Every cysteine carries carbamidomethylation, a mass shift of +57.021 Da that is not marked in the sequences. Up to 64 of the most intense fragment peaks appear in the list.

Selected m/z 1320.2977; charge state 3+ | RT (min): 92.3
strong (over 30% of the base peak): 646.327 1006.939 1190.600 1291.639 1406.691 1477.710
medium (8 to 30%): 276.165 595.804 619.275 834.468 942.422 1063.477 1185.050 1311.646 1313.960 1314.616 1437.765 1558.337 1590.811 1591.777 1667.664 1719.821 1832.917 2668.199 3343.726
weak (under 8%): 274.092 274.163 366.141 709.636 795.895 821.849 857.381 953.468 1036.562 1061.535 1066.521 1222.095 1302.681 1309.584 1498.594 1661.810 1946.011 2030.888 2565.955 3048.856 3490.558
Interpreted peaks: 276.165 -> y2, 834.468 -> y7, 1190.600 -> y11, 595.804 -> y11^2+, 1291.639 -> y12, 646.327 -> y12^2+, 1406.691 -> y13, 1477.710 -> y14, 1590.811 -> y15, 795.895 -> y15^2+, 1719.821 -> y16, 1832.917 -> y17, 1946.011 -> y18, 821.849 -> b15^2+, 942.422 -> b18^2+, 1006.939 -> b19^2+, 1063.477 -> b20^2+, 1313.960 -> precursor-H2O^3+
Best hit: EEGGENLDQAREDAQVAAEILEIADTPSGDKTSLETR selected as M+1
Probability: 90%
Elemental formula: C162H265N47O68
Theoretical neutral mass: 3956.8723 Da
Share of listed intensity explained: 69%
Cleavages seen: 12 of 36
Protein's organism: Homo sapiens
Neutral mass: 3957.871 Da (M+1 peak)

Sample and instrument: This sample is of Homo sapiens origin. The sample: material: lung tissue; clinical group: lung adenocarcinoma tumor; method: nanoLC-MS/MS, Q Exactive Plus, data-dependent, label-free. The protease here was trypsin. Precursors were fragmented using HCD.